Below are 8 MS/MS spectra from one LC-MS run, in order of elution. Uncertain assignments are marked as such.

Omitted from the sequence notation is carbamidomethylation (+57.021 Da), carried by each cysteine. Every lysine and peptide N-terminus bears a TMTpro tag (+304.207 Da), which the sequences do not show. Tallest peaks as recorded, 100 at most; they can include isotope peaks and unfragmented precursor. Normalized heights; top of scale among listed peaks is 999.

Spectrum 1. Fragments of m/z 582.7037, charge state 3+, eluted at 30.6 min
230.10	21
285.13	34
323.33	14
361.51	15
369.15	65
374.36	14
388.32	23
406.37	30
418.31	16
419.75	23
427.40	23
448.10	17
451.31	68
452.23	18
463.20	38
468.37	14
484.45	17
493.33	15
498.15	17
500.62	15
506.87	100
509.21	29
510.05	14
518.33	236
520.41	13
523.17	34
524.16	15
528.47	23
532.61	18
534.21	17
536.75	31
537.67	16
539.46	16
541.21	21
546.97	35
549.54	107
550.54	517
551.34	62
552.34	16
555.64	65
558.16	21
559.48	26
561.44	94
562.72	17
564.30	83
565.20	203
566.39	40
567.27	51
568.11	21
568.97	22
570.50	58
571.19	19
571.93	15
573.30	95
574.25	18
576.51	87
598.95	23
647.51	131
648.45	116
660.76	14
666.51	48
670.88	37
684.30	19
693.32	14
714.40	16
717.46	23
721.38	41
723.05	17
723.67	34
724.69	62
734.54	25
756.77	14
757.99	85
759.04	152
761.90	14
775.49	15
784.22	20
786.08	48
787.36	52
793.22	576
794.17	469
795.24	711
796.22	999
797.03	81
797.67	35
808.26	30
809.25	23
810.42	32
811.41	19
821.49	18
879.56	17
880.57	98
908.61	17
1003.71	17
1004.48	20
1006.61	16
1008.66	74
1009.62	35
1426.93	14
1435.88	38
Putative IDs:
1. TKSSSPVK, probability 0.90
Marked peaks: 406.37 b1, 451.31 y1, 452.23 y1 isotope, 506.87 b4++, 550.54 y2 or b5++, 598.95 b6++, 647.51 y3, 670.88 y7++, 717.46 y4-NH3, 734.54 y4

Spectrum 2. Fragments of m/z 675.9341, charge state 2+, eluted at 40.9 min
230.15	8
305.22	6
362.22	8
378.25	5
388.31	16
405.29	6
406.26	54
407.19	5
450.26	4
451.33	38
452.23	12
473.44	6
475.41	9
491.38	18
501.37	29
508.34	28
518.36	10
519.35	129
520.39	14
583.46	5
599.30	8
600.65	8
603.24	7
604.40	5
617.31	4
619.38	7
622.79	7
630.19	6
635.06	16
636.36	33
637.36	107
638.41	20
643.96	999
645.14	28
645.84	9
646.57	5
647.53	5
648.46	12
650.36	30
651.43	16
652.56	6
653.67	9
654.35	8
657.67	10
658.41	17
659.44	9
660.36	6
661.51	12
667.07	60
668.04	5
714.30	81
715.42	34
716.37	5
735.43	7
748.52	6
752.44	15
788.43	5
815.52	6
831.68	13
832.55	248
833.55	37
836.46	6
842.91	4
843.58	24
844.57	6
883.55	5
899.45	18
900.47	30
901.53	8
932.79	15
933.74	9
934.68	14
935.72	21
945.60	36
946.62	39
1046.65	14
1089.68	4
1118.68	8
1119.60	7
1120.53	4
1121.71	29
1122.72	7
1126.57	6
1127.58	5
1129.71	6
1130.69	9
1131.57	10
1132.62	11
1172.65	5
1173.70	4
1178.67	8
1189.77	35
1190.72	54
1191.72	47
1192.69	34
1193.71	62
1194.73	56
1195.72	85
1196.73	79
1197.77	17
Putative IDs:
1. TIPVQGK, probability 0.98
Marked peaks: 406.26 b1, 407.19 b1 isotope, 451.33 y1, 452.23 y1 isotope, 501.37 b2-H2O, 508.34 y2, 519.35 b2, 520.39 b2 isotope, 636.36 y3, 667.07 prec-H2O++, 715.42 b4, 716.37 b4 isotope, 832.55 y5, 833.55 y5 isotope, 843.58 b5, 844.57 b5 isotope, 900.47 b6, 901.53 b6 isotope, 945.60 y6

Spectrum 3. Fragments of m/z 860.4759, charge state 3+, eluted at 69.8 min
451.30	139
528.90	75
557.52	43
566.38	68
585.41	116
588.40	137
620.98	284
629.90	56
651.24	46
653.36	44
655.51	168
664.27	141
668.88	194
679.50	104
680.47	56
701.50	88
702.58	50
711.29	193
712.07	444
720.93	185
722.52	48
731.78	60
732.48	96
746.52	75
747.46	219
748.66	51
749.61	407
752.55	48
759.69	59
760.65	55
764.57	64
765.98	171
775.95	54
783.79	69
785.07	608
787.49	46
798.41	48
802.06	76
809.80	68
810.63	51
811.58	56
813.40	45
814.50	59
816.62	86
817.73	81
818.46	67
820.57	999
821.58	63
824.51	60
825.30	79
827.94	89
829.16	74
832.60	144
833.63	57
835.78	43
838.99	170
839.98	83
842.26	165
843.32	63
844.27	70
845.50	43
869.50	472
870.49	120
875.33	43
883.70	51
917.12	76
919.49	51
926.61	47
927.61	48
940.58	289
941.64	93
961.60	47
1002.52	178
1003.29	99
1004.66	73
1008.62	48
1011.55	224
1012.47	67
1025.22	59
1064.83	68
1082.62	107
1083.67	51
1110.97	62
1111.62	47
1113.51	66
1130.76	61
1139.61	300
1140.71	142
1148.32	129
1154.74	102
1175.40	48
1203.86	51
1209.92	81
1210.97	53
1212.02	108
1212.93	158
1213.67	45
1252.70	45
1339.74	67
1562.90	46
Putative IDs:
1. SELLHGDLASLGAAAPLQTASPR, probability 0.99
Marked peaks: 585.41 b8++, 620.98 b9++, 712.07 b11-H2O++, 720.93 b11++, 747.46 b4, 748.66 b4 isotope, 749.61 b12++, 785.07 b13++, 820.57 b14++, 869.50 y8, 870.49 y8 isotope, 917.12 y19++, 940.58 y9, 1011.55 y10, 1012.47 y10 isotope, 1025.22 b18++, 1082.62 y11, 1083.67 y11 isotope, 1139.61 y12, 1140.71 y12 isotope, 1154.74 b21++, 1252.70 y13, 1339.74 y14

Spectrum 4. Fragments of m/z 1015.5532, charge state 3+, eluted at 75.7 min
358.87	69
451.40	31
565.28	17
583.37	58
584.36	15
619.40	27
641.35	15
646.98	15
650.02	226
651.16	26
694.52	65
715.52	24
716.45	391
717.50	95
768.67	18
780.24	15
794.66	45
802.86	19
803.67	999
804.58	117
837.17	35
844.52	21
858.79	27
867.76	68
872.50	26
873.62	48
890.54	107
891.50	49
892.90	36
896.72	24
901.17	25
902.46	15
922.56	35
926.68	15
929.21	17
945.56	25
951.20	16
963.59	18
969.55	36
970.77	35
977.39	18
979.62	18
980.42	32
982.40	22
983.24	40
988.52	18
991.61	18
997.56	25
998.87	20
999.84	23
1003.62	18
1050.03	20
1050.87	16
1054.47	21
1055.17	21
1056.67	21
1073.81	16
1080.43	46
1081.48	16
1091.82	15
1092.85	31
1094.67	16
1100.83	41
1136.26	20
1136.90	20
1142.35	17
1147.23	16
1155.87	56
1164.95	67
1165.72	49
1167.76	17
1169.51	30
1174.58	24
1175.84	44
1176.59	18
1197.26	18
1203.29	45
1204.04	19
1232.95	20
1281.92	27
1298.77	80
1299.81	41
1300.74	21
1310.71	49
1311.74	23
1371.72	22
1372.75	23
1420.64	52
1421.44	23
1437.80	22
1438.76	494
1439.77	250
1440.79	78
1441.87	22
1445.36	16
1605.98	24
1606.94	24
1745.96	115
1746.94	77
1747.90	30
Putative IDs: no confident match

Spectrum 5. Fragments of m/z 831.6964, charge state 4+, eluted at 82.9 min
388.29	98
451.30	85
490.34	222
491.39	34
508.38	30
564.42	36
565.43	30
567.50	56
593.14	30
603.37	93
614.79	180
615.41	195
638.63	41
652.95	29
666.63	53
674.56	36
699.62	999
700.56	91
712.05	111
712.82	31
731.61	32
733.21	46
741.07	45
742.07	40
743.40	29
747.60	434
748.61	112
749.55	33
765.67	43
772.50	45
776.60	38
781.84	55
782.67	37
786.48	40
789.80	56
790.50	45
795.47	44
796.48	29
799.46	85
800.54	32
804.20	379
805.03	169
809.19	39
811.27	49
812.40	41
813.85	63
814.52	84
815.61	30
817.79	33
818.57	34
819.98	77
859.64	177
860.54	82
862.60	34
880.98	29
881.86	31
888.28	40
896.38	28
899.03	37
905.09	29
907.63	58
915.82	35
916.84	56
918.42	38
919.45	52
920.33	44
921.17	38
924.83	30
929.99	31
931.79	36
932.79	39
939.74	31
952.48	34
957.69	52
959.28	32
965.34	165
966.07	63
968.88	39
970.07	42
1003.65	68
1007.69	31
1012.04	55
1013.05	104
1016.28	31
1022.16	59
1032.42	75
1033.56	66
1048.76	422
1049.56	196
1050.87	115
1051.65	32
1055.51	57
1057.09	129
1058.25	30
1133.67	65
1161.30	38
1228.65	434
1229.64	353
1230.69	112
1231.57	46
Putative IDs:
1. EGDALELTCEAIGKPQPVM[Oxidation]VTWVR, probability 0.90
Marked peaks: 614.79 y10++, 712.05 b10++, 747.60 b11++, 804.20 b12++, 859.64 y12++, 919.45 b6, 1003.65 y8, 1048.76 b14++, 1133.67 b8, 1228.65 y10, 1229.64 y10 isotope

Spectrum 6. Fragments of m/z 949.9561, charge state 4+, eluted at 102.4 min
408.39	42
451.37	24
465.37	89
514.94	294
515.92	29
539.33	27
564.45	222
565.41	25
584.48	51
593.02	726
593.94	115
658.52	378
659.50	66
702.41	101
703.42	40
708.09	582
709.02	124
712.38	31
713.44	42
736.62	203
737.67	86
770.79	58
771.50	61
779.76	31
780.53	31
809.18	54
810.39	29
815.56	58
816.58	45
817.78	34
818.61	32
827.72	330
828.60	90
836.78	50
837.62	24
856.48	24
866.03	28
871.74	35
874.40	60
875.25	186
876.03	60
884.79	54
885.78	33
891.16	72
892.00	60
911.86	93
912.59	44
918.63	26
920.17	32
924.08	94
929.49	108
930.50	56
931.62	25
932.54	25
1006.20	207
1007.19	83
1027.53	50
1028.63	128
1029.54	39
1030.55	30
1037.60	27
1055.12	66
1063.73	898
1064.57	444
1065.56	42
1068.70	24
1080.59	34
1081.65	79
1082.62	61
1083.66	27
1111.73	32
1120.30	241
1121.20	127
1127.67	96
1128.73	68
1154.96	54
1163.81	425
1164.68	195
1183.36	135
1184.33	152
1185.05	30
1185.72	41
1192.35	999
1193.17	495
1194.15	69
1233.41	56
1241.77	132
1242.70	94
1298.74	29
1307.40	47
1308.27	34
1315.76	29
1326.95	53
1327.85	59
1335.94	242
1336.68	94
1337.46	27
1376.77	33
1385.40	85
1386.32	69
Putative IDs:
1. YAYLNVVGMVGSIDNDFCGTDMTIGTDSALHR, probability 0.99
Marked peaks: 465.37 b5++, 514.94 b6++, 539.33 b2, 564.45 b7++, 593.02 b8++, 702.41 b3, 703.42 b3 isotope, 708.09 b10++, 736.62 b11++, 815.56 b4, 856.48 y8, 924.08 y26+++, 929.49 b5, 930.50 b5 isotope, 1006.20 y18++, 1028.63 b6, 1029.54 b6 isotope, 1063.73 y19++, 1120.30 y20++, 1127.67 b7, 1128.73 b7 isotope, 1163.81 y21++, 1192.35 y22++, 1241.77 y23++, 1315.76 b9, 1335.94 y25++, 1385.40 y26++

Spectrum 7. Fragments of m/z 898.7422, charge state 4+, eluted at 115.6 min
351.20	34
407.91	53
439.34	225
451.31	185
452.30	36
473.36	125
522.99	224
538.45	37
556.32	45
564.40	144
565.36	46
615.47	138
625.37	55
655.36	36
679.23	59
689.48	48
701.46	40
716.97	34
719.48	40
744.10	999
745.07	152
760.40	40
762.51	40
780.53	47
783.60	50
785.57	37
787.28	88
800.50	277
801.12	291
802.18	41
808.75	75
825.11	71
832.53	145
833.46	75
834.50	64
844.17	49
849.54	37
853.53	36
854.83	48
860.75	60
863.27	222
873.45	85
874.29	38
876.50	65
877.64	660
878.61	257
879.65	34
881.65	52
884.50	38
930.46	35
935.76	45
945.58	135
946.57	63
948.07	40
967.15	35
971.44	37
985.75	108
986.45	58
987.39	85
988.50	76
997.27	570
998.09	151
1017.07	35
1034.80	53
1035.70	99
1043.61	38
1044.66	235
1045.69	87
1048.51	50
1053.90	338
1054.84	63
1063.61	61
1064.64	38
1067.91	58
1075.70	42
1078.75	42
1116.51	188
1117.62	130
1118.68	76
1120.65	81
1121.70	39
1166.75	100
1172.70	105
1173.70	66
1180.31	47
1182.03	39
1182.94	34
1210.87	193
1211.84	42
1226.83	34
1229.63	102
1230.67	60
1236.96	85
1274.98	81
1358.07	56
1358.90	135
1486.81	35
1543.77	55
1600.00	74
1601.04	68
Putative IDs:
1. AEITLLVQGQELPEFWEALGGEPSEIK, probability 0.99
Marked peaks: 439.34 y5++, 451.31 y1, 452.30 y1 isotope, 473.36 b6++, 522.99 b7++, 564.40 y2, 565.36 y2 isotope, 615.47 b9++, 701.46 b4-H2O, 719.48 b4, 744.10 b11++, 762.51 y4-H2O, 780.53 y4, 800.50 b12++, 832.53 b5, 833.46 b5 isotope, 877.64 y5, 878.61 y5 isotope, 945.58 b6, 946.57 b6 isotope, 987.39 b15++, 997.27 y15++, 1044.66 b7, 1045.69 b7 isotope, 1053.90 y16++, 1063.61 y7, 1064.64 y7 isotope, 1120.65 y8, 1121.70 y8 isotope, 1172.70 b8, 1173.70 b8 isotope, 1182.03 y18++, 1210.87 y19++, 1229.63 b9, 1230.67 b9 isotope, 1236.96 b19++, 1274.98 y20++, 1486.81 b11

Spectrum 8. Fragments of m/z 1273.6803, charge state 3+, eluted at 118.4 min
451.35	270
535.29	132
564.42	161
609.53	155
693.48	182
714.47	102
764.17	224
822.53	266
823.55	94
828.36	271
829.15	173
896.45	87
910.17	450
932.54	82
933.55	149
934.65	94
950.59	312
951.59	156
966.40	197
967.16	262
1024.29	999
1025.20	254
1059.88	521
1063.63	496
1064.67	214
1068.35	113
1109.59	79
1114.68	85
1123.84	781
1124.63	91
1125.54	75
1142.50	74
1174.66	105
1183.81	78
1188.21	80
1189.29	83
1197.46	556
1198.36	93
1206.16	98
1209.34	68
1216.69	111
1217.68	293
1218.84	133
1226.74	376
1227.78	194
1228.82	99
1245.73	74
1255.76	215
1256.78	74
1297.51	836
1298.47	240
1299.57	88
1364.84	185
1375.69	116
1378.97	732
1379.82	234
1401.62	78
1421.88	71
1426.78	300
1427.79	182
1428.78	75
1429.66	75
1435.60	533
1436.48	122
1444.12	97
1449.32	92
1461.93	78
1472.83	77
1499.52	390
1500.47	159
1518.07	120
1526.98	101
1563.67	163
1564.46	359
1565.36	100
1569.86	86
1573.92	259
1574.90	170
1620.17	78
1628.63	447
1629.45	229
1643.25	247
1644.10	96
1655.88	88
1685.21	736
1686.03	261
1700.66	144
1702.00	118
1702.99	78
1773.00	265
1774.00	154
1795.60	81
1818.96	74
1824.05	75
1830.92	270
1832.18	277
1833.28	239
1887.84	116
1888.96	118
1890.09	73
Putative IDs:
1. DDSYKPIVEYIDAQFEAYLQEELK, probability 0.99
Marked peaks: 451.35 y1, 535.29 b2, 564.42 y2, 609.53 b5++, 693.48 y3, 764.17 b8++, 822.53 y4, 823.55 y4 isotope, 910.17 b10++, 932.54 y5-H2O, 933.55 y5-NH3, 934.65 y5-NH3 isotope, 950.59 y5, 951.59 y5 isotope, 1024.29 b12++, 1059.88 b13++, 1063.63 y6, 1064.67 y6 isotope, 1114.68 b14-H2O++, 1123.84 b14++, 1197.46 b15++, 1217.68 b5, 1218.84 b5 isotope, 1226.74 y7, 1227.78 y7 isotope, 1297.51 b17++, 1378.97 b18++, 1426.78 y9, 1435.60 b19++, 1499.52 b20++, 1518.07 y20++, 1526.98 b8, 1573.92 y10, 1574.90 y10 isotope, 1628.63 b22++, 1643.25 y22++, 1655.88 b9, 1685.21 b23++, 1700.66 y23++, 1702.00 y11, 1702.99 y11 isotope, 1773.00 y12, 1774.00 y12 isotope, 1818.96 b10

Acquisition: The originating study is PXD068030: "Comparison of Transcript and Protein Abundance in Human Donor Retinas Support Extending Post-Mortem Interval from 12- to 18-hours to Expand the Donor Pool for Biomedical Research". Sample: Homo sapiens. Sample details: material: retina (macular punch inferior to fovea); mixed in multiplex: post-mortem interval 12 h and 18 h, 7 donors; fraction: high pH fraction 29% acetonitrile. Digestion enzyme: trypsin. MS2 spectra: CID, acquired on Orbitrap Eclipse. Fragment tolerance: 0.5 m/z.